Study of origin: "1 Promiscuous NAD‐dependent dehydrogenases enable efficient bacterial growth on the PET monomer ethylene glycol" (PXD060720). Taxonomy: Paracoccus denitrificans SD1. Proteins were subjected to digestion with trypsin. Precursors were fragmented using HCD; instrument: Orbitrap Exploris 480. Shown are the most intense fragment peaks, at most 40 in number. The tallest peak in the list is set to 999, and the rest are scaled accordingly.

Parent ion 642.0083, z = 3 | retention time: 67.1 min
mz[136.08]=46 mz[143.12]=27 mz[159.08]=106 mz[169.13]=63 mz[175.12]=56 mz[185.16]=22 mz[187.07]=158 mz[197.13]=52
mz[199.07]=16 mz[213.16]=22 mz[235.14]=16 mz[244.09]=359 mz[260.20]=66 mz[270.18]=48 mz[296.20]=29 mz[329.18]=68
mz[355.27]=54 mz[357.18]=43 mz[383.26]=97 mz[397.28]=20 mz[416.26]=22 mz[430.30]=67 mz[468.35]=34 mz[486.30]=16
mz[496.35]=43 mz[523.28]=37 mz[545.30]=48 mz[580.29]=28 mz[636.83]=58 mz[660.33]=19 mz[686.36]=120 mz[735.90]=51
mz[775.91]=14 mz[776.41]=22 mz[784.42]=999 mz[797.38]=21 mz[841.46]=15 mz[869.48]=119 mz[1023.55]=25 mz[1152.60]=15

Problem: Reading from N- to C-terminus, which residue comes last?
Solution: R, arginine.

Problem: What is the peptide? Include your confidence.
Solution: DAGLPVVLVERDDEAVAR
Posterior probability: 0.99
Also possible: none

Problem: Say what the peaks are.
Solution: 784.42: y14++ | 244.09: b3 | 187.07: b2 | 686.36: y12++ | 869.48: y16++ | 159.08: a2 | 329.18: a4 | 169.13: internal PV-CO | 636.83: y11++ | 175.12: y1 | 197.13: internal PV | 735.90: y13++ | 545.30: y5 | 357.18: b4 | 296.20: internal PVV | 580.29: y10++ | 416.26: y4 | 213.16: internal VL | 776.41: y14-NH3++ 13C | 185.16: internal VL-CO | 660.33: y6 | 775.91: y14-NH3++

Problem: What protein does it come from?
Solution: 3-hydroxyacyl-CoA dehydrogenase (Pden_4792, A1BBF9), residues 309 to 326.

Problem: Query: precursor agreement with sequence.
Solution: Taking 642.0093 as the calculated m/z, the error equals -1.6 ppm.